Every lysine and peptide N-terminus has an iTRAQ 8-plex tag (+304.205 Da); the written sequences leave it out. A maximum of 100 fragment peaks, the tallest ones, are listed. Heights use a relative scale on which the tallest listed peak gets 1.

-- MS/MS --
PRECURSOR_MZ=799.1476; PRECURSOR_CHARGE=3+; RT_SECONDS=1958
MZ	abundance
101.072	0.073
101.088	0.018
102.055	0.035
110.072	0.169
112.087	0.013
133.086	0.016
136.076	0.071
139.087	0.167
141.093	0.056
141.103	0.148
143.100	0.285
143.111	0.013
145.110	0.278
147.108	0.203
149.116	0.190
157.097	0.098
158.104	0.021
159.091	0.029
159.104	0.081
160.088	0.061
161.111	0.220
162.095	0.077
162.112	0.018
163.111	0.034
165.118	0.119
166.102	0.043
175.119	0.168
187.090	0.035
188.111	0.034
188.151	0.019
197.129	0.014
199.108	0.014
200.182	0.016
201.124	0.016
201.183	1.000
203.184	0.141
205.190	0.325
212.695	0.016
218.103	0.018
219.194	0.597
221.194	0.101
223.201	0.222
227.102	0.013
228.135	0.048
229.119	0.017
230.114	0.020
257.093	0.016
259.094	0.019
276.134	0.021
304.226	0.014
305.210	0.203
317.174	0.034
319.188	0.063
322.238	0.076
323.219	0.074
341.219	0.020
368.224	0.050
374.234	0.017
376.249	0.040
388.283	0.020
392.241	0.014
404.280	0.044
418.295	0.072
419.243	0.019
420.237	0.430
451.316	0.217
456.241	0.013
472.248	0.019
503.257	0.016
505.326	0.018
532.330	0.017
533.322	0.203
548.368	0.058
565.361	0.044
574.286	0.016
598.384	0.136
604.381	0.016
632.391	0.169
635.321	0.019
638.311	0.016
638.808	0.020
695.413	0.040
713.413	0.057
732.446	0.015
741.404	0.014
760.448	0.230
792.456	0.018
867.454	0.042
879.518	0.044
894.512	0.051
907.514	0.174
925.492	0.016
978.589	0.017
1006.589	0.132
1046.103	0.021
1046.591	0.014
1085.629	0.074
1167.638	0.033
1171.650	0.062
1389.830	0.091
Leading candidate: DIVQFVPFKDFK (prob. 0.90)
Mods: only the fixed ones | Error: +5.4 ppm | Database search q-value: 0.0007 | Measured neutral mass: 2394.421 Da
Peak annotations: 451.316 y1 +K, 598.384 y2 +F, 713.413 y3 +D, 1389.830 y6 +PFK, 695.413 y6²⁺, 420.237 b1 +D, 533.322 b2 +I, 632.391 b3 +V, 760.448 b4 +Q, 907.514 b5 +F, 1006.589 b6 +V, 1085.629 b7-H2O, 392.241 a1, 505.326 a2, 879.518 a5, 978.589 a6, 341.219 internal IVQ, 792.456 internal PFKD, 101.072 immonium Q, 305.210 whole tag

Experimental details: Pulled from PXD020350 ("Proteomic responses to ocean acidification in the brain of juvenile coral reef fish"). This one is from Acanthochromis polyacanthus. The proteins underwent trypsin digestion. Measurements were performed with Q Exactive HF as the instrument.